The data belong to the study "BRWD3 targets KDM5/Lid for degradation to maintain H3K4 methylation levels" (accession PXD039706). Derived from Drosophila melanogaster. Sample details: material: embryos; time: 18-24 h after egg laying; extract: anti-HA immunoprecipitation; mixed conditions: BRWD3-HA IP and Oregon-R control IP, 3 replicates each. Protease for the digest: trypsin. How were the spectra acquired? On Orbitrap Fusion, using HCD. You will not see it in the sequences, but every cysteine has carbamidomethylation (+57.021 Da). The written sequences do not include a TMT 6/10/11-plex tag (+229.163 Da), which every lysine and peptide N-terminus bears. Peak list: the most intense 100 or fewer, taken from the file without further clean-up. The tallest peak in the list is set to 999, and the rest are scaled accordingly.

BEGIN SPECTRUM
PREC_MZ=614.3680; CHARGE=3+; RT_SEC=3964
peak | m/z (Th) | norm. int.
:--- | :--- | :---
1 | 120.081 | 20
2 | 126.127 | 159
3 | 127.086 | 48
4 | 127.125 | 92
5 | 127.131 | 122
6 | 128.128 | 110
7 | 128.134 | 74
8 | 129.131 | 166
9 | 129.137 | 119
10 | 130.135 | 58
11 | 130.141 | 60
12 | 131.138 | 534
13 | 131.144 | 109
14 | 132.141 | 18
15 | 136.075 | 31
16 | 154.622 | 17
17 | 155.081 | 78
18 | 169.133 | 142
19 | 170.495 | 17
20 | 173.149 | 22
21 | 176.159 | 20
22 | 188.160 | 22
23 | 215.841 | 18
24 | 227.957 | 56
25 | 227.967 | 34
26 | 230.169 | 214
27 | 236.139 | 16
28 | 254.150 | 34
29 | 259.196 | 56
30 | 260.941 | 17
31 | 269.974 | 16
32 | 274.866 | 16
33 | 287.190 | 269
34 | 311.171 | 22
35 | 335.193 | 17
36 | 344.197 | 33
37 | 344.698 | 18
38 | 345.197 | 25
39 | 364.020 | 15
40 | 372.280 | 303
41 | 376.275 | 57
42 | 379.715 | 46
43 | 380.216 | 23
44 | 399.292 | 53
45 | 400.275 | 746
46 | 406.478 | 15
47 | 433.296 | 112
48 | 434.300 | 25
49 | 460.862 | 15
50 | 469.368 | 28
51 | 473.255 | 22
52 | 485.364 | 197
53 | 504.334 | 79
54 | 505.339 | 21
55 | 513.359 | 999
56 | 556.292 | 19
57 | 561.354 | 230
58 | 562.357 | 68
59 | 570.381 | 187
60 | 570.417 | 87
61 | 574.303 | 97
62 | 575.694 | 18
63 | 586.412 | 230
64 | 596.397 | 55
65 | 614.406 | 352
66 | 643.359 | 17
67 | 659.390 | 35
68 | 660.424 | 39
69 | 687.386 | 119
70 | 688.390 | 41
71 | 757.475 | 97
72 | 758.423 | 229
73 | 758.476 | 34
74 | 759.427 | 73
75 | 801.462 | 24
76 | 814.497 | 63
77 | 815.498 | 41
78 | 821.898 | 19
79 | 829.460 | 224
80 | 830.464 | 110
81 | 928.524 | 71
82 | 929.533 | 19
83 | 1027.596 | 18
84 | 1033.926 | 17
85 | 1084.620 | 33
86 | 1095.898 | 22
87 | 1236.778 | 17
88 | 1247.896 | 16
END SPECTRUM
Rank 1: DQTLAAVVGPVGAGK (0.99)
Elemental formula: C76[13C]8H143N19[15N]2O24
Error: -0.1 ppm
Matched intensity: 46%
Source protein: LD17001p (rdog, Q961D3)
Organism: Drosophila melanogaster
Stretches of unproven order: D1-Q2
Assignments: 126.127 reporter; 127.125 reporter; 127.131 reporter; 128.128 reporter; 128.134 reporter; 129.131 reporter; 129.137 reporter; 130.135 reporter; 130.141 reporter; 131.138 reporter; 131.144 reporter; 132.141 reporter 13C; 230.169 whole tag; 254.150 internal-VGP; 311.171 internal-GPVG; 376.275 y1; 433.296 y2; 434.300 y2 13C; 473.255 b2; 504.334 y3; 505.339 y3 13C; 556.292 b3-H2O; 561.354 y4; 562.357 y4 13C; 574.303 b3; 659.390 a4; 660.424 y5; 687.386 b4; 688.390 b4 13C; 757.475 y6; 758.423 b5; 758.476 y6 13C; 759.427 b5 13C; 801.462 a6; 814.497 y7; 815.498 y7 13C; 829.460 b6; 830.464 b6 13C; 928.524 b7; 929.533 b7 13C; 1027.596 b8; 1084.620 b9